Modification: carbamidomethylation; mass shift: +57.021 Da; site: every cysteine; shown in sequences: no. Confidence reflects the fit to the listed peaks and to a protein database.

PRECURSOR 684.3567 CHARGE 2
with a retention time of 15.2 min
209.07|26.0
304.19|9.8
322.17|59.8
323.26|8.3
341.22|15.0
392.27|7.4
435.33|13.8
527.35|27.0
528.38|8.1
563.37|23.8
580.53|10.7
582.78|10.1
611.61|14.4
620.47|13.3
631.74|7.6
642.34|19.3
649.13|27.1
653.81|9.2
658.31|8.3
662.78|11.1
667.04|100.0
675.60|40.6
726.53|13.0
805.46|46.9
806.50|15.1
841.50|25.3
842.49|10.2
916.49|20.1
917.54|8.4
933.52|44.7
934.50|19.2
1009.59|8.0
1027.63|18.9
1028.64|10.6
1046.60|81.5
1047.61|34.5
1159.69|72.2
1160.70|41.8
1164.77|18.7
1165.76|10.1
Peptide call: AHLLQYDSVHGK
ID confidence: almost certain
Mods: none
Chemical formula: C61H94N18O18
Precursor mass error: -0.4 ppm
Share of listed intensity explained: 82%
Bonds covered: 10 of 11
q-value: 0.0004
Species: Bacillus subtilis
Precursor neutral mass: 1366.699 Da
Order not fixed by the main ion series: S8-V9
Identified fragments: 209.07 is b2, 304.19 is b3-H2O, 322.17 is b3, 341.22 is y3, 435.33 is b4, 527.35 is y5, 528.38 is y5 isotope, 563.37 is b5, 580.53 is y10 2+, 611.61 is b11 2+, 642.34 is y6, 649.13 is y11 2+, 675.60 is precursor-H2O 2+, 726.53 is b6, 805.46 is y7, 806.50 is y7 isotope, 841.50 is b7, 842.49 is b7 isotope, 916.49 is y8-NH3, 917.54 is y8-NH3 isotope, 933.52 is y8, 934.50 is y8 isotope, 1009.59 is b9-H2O, 1027.63 is b9, 1028.64 is b9 isotope, 1046.60 is y9, 1047.61 is y9 isotope, 1159.69 is y10, 1160.70 is y10 isotope, 1164.77 is b10, 1165.76 is b10 isotope

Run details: The sample under study is from Bacillus subtilis subsp. subtilis str. 168. Sample conditions: strain: 168 trp+; material: cells (intracellular proteins); extract: Lys-C digest; method: LTQ Orbitrap Elite, CID. The experiment used CID for fragmentation. Expect fragment mass errors of up to 0.5 m/z.